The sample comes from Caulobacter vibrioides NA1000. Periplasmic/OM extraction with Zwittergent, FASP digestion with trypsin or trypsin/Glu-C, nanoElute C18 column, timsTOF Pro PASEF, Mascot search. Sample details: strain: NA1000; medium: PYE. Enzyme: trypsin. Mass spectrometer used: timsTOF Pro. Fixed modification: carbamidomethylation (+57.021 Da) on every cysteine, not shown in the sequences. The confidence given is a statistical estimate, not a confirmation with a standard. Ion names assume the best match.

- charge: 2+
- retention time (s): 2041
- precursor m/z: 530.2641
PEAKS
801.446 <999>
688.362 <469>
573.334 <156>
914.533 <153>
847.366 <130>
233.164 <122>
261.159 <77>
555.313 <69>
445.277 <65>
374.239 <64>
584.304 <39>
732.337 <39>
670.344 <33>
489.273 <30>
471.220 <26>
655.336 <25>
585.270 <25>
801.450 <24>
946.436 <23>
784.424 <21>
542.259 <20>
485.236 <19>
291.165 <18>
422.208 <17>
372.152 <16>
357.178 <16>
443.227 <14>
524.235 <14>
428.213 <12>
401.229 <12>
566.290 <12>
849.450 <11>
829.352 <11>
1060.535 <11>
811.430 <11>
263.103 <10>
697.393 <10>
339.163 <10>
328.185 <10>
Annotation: 291.165 (y3), 422.208 (y4), 585.270 (y5), 732.337 (y6), 847.366 (y7), 946.436 (y8), 328.185 (b3), 829.352 (y7-H2O)
Suggested sequence: LVDFYMSGK - 0.90
Modifications: none; Elemental formula: C49H74N10O14S; Calculated mass: 1058.5107 Da; Precursor mass error: +2.8 ppm; Intensity explained: 10%; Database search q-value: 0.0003; From protein: NAD/mycothiol-dependent formaldehyde dehydrogenase (CCNA_03124, A0A0H3CBH0)